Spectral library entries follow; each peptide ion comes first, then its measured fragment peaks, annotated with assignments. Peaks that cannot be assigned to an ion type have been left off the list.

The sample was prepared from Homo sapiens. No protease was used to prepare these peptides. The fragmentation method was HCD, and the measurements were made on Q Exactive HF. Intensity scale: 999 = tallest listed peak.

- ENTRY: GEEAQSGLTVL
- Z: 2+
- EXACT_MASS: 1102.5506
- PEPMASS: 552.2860
84.045, int 162 = immonium E-H2O;
86.097, int 999 = immonium L/I;
101.071, int 79 = immonium Q;
102.055, int 168 = immonium E;
132.102, int 715 = y1;
159.077, int 379 = a2;
187.072, int 507 = b2;
231.171, int 158 = y2;
258.145, int 39 = internal-SGL;
298.104, int 39 = b3-H2O;
311.136, int 33 = internal-EAQ-H2O;
316.114, int 86 = b3;
329.146, int 42 = internal-EAQ;
359.193, int 46 = internal-SGLT;
387.152, int 52 = b4;
855.385, int 70 = b9-H2O
Match confidence: firm, 99%